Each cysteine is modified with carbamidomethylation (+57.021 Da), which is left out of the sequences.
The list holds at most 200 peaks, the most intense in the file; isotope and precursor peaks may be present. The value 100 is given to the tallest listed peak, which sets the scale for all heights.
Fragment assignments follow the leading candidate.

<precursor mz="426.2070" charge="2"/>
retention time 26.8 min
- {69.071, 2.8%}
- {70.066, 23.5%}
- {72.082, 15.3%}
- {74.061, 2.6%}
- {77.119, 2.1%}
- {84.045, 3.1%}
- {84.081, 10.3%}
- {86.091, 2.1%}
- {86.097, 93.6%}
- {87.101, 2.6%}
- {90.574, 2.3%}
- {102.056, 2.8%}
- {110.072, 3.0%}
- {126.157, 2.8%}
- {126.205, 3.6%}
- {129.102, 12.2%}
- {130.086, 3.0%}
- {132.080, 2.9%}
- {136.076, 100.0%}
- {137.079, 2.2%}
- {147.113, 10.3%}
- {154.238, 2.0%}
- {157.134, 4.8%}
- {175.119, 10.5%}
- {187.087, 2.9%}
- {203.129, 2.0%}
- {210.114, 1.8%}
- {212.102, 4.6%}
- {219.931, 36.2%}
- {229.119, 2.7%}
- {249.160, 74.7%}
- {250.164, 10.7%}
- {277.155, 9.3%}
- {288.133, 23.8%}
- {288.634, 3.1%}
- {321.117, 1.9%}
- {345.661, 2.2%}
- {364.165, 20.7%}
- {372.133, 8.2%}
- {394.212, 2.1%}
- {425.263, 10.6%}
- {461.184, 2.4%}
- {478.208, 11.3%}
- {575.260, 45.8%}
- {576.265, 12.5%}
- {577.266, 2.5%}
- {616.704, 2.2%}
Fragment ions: 70.066 Imm-P; 84.081 Imm-K-NH3; 86.097 Imm-L/I; 87.101 Imm-L/I 13C; 129.102 y1-H2O; 130.086 y1-NH3; 136.076 Imm-Y; 137.079 Imm-Y 13C; 147.113 y1; 212.102 int. PN; 249.160 a2; 250.164 a2 13C; 277.155 b2; 288.133 y5 2+; 288.634 y5 2+ 13C; 364.165 y3; 372.133 int. PNC; 461.184 y4-NH3; 478.208 y4; 575.260 y5; 576.265 y5 13C; 577.266 y5 13C2
Ranked matches:
#1 LYPNCGK (good)
Mass error: -1.5 ppm; Explained intensity: 79%; Bond coverage: 4 of 6; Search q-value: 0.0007; Stretches of unproven order: L1-Y2, C5-G6

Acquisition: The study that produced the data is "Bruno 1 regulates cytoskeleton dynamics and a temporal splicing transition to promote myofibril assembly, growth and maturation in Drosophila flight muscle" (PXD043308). The sample derives from Drosophila melanogaster. Experimental condition: material: flight muscle. Protein digestion was performed with trypsin. Instrument used: Q Exactive HF. Fragmentation used: HCD.